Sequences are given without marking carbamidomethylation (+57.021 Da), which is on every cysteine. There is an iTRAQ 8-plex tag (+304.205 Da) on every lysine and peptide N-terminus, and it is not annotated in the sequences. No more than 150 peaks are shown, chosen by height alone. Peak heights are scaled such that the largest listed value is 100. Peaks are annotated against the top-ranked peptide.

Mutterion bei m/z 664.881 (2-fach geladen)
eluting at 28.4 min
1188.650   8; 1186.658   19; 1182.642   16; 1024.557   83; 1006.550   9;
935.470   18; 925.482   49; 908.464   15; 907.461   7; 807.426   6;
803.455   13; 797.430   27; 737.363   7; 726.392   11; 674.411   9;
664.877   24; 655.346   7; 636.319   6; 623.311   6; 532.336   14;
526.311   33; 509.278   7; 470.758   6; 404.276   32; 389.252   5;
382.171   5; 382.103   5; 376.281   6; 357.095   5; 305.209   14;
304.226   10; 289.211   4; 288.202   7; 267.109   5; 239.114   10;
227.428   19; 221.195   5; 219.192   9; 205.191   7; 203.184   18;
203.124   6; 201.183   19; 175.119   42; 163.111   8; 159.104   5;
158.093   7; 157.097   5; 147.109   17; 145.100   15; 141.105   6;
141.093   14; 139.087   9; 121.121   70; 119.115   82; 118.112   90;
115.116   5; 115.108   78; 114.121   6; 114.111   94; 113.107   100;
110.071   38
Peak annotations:
- 175.119: y1 +R
- 288.202: y2 +L
- 389.252: y3 +T
- 526.311: y4 +H
- 655.346: y5 +E
- 726.392: y6 +A
- 797.430: y7 +A
- 925.482: y8 +Q
- 404.276: b1 +V
- 532.336: b2 +Q
- 674.411: b4 +AA
- 803.455: b5 +E
- 470.758: b6^2+ +H
- 158.093: y1-NH3
- 509.278: y4-NH3
- 907.461: y8-H2O
- 908.464: y8-NH3
- 1024.557: b7-NH3
- 376.281: a1
- 664.877: prec^2+
- 239.114: internal-HT
- 267.109: internal-EH
- 110.071: H immonium
- 305.209: whole tag
- 113.107: reporter
- 114.111: reporter
- 114.121: reporter
- 115.108: reporter
- 115.116: reporter
- 118.112: reporter
- 119.115: reporter
- 121.121: reporter
Sequences that fit:
1) VQAAEHTLR, probability 99%
Modifications: only the fixed ones
Cleavages seen: 8 of 8
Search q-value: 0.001
Source protein: Ubiquitin-like modifier-activating enzyme 5 (UBA5, A0A452FIL8)
Residues: 128-136
Taxon: Capra hircus
Precursor neutral mass: 1327.747 Da
Stretches of unproven order: none

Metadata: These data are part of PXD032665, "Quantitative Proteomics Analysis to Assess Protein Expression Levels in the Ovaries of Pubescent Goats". The analysed material came from Capra hircus. The study compares ovarian protein abundance between prepubertal and pubertal goats of an indigenous breed to find proteins linked to puberty onset. Left ovaries from three prepubertal and three pubertal goats were labelled with iTRAQ, pooled and analysed together by LC-MS/MS. Experimental condition: strain: Anhui white goat; material: ovary; itraq mix: prepubertal and pubertal ovaries. Peptides were generated by digestion with trypsin. Acquired on Q Exactive HF.